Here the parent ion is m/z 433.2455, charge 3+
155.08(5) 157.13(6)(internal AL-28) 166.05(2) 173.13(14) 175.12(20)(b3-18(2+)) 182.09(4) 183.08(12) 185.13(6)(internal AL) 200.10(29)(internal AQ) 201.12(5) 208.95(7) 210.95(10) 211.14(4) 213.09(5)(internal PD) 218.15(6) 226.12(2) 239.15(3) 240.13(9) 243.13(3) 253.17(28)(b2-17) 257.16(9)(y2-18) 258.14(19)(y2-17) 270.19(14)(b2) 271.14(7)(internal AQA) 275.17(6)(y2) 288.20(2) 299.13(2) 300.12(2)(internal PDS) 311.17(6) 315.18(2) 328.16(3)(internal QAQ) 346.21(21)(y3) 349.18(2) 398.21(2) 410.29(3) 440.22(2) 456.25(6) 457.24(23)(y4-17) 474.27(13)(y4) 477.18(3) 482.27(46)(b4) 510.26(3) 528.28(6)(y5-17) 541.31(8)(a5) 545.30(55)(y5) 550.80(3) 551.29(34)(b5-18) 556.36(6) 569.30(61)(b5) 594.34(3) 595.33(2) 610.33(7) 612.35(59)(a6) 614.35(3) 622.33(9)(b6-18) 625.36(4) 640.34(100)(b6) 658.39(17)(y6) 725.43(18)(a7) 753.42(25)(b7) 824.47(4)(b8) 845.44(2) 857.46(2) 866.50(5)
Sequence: LRPDSALAQAQK (almost certain)
Mods: none; Monoisotopic mass: 1296.7150 Da; Error: -0.3 ppm; Matched intensity: 81%; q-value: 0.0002

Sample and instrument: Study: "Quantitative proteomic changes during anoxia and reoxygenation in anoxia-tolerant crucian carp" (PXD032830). Conditions of this sample: organism: Carassius carassius. Protease used: trypsin. MS/MS acquired on Q Exactive.